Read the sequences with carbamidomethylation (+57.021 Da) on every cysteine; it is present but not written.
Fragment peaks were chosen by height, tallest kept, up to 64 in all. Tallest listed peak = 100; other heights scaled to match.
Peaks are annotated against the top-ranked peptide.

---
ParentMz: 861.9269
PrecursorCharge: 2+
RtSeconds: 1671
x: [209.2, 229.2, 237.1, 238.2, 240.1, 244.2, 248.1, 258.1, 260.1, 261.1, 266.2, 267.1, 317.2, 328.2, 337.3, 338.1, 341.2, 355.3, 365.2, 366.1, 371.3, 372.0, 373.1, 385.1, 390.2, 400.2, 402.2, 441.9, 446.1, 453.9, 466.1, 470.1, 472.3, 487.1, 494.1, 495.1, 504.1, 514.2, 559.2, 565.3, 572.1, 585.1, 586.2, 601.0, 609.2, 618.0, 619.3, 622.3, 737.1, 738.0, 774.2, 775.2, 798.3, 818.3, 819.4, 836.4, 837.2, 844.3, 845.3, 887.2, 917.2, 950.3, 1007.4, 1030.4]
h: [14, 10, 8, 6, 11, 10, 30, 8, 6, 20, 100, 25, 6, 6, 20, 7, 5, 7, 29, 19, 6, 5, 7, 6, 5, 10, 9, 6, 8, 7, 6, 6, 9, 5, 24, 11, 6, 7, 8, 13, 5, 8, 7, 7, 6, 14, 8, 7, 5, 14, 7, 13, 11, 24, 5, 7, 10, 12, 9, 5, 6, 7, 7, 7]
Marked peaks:
261.1  y2 +KN
390.2  y3 +E
504.1  y4 +N
774.2  y7 +GVN
266.2  b3 +GAH
365.2  b4 +V
494.1  b5 +E
565.3  b6 +A
622.3  b7 +G
737.1  b8 +D
836.4  b9 +V
244.2  y2-NH3
373.1  y3-NH3
248.1  b3-H2O
818.3  b9-H2O
337.3  a4
819.4  b9-H2O isotope
Rank 1: GAHVEAGDVLGVNNEKN
Reliability: 99%
Alternative assignments: nothing close
Precursor error: +3.5 ppm; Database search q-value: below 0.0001; Taxon: Bacillus subtilis; Neutral mass: 1721.839 Da; Order not fixed by the main ion series: G1-H3, G11-N13, K16-N17

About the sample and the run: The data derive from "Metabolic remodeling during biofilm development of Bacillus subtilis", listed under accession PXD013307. Sampled organism(s): Bacillus subtilis subsp. subtilis NCIB 3610 = ATCC 6051 = DSM 10. The sample: strain: NCIB 3610; material: pellicle biofilm cells; time: 28 h. Digestion of the proteins employed trypsin. Fragmentation | HCD. Fragments were measured at unit resolution, so match them within 0.5 m/z.